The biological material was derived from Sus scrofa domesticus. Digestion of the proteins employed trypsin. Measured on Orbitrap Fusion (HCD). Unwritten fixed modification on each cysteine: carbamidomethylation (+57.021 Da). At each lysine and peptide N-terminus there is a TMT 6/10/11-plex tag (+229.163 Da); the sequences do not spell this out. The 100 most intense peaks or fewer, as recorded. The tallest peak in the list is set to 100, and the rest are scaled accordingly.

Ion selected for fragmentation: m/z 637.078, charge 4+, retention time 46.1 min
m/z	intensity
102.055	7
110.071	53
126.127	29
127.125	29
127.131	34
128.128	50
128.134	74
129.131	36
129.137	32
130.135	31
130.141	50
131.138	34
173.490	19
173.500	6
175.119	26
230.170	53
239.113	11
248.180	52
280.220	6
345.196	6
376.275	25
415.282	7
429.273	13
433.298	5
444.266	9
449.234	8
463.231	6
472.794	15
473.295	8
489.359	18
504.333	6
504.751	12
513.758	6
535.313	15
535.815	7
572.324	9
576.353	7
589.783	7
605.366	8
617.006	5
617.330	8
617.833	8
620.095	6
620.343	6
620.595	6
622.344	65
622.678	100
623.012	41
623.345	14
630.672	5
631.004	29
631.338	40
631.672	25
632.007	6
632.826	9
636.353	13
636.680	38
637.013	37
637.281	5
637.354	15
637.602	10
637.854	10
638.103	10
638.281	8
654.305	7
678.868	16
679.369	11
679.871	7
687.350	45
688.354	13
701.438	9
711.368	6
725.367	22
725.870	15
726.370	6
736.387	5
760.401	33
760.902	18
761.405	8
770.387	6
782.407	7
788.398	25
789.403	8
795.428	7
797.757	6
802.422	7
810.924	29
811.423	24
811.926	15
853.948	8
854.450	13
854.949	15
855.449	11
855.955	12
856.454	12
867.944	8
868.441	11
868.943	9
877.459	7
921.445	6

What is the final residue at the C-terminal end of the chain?
Lysine, i.e. K.

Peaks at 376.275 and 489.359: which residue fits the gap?
They sit 113.084 apart, and that matches leucine or isoleucine (L/I) (residue mass 113.084).

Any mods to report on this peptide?
No, nothing to report.

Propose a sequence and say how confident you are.
DVQDTHTYSAEPDRPDIK
Assignment confidence: high
Lower-ranked matches: none found

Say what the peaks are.
102.055 = imm. E | 110.071 = imm. H | 126.127 = tag reporter | 127.125 = tag reporter | 127.131 = tag reporter | 128.128 = tag reporter | 128.134 = tag reporter | 129.131 = tag reporter | 129.137 = tag reporter | 130.135 = tag reporter | 130.141 = tag reporter | 131.138 = tag reporter | 230.170 = tag ion | 345.196 = b1 | 376.275 = y1 | 429.273 = y5^2 | 444.266 = b2 | 463.231 = b6^2 | 489.359 = y2 | 504.751 = b7-18^2 | 513.758 = b7^2 | 535.313 = y7^2 | 535.815 = y7^2 13C | 572.324 = b3 | 632.826 = precursor-17^4 | 678.868 = y10^2 | 679.369 = y10^2 13C | 679.871 = y10^2 13C2 | 687.350 = b4 | 688.354 = b4 13C | 701.438 = y4 | 760.401 = y11^2 | 760.902 = y11^2 13C | 761.405 = y11^2 13C2 | 770.387 = b5-18 | 788.398 = b5 | 789.403 = b5 13C | 810.924 = y12^2 | 811.423 = y12^2 13C | 811.926 = y12^2 13C2

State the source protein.
Nebulette isoform 1 (A0A480EV78), residues 166 to 183; the same sequence is also encoded elsewhere (other genes: 6).

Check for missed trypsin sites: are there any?
The peptide contains none.

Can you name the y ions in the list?
y1, y2, y4, y5, y7, y10, y11 and y12.

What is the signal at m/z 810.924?
That peak, m/z 810.924, is y12^2: the last 12 residues (TYSAEPDRPDIK), charge 2+.